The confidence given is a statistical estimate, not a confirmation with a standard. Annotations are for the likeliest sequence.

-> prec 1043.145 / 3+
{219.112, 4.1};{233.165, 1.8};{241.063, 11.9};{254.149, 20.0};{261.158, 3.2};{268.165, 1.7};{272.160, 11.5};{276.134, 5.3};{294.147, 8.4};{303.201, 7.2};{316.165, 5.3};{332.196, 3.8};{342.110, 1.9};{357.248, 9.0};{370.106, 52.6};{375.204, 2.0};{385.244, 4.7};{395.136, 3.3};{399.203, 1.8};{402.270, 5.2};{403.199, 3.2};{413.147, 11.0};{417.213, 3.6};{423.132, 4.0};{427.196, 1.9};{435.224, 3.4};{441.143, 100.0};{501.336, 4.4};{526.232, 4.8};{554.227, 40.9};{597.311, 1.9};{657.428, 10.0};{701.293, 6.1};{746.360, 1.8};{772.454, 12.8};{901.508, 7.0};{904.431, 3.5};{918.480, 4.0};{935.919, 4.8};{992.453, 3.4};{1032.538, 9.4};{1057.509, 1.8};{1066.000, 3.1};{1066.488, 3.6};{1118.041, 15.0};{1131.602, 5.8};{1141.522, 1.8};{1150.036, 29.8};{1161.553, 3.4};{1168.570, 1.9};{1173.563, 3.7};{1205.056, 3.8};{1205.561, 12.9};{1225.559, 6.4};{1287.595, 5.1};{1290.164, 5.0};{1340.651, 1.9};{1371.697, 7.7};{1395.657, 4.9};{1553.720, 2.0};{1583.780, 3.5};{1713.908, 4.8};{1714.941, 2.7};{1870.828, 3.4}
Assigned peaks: [(294.147, "y2 +M(ox)K"), (1225.559, "y10"), (1395.657, "y12 +GI"), (1553.720, "y14 +SA"), (1870.828, "y17 +GME"), (935.919, "y17^2"), (992.453, "y18^2 +L"), (1066.000, "y19^2 +F"), (1150.036, "y21^2 +PA"), (1287.595, "y23^2 +FQ"), (241.063, "b2 +C(pyrocam)P"), (370.106, "b3 +E"), (441.143, "b4 +A"), (554.227, "b5 +L"), (701.293, "b6 +F"), (375.204, "y3-H2O"), (1161.553, "y10-CH4SO"), (1118.041, "y21-CH4SO^2"), (1141.522, "y21-NH3^2"), (1205.056, "y22-H2O^2"), (1205.561, "y22-NH3^2"), (423.132, "b4-H2O"), (342.110, "a3"), (413.147, "a4"), (526.232, "a5"), (219.112, "internal AF"), (233.165, "internal LF-CO"), (261.158, "internal LF"), (276.134, "internal FQ"), (316.165, "internal PAF"), (332.196, "internal ALF")]
Best match: C(pyrocam)PEALFQPAFLGMESAGIHETTYNSVM(ox)K, 0.40 or something else, 0.60

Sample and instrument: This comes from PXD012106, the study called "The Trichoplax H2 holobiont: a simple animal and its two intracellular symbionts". The sample originates from Trichoplax sp. H2. Recorded for this sample: material: whole animals. The digestion used trypsin. The instrument in this experiment was Q Exactive; ions were fragmented by HCD.